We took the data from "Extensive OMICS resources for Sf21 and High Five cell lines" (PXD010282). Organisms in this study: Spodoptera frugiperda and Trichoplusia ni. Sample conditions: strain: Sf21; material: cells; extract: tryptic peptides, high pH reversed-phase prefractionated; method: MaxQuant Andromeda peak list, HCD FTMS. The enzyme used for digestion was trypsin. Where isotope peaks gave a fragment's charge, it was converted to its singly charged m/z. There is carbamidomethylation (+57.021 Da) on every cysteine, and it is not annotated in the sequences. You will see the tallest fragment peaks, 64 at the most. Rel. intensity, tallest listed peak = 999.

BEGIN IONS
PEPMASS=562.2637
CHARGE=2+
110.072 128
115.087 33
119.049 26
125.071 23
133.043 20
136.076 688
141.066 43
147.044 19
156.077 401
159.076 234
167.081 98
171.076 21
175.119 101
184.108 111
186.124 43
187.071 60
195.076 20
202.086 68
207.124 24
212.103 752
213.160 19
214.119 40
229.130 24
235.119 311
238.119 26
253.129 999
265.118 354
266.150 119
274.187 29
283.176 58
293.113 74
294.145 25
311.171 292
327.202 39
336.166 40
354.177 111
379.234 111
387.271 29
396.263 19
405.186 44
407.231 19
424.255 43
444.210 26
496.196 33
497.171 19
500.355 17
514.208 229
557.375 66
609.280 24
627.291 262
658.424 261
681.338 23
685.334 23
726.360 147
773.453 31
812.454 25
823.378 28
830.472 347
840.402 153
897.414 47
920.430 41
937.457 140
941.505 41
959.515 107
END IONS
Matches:
1) DAPNVLCTPH 99%
Modified residues: only the fixed ones | Elemental formula: C47H74N14O16S | Theoretical neutral mass: 1122.5128 Da | Error: +0.0 ppm | Share of listed intensity explained: 48% | Cleavages seen: 8 of 9 | Precursor neutral mass: 1122.513 Da | Order taken from the database: D1-A2
Assignments: 110.072 (Imm-H); 133.043 (Imm-C(cam)); 156.077 (y1); 159.076 (a2); 187.071 (b2); 235.119 (y2-18); 253.129 (y2); 311.171 (internal-PNV); 327.202 (internal-NVL); 336.166 (y3-18); 354.177 (y3); 424.255 (internal-PNVL); 496.196 (y4-18); 514.208 (y4); 609.280 (y5-18); 627.291 (y5); 685.334 (internal-PNVLCT); 726.360 (y6); 823.378 (y7-17); 840.402 (y7); 920.430 (y8-17); 937.457 (y8)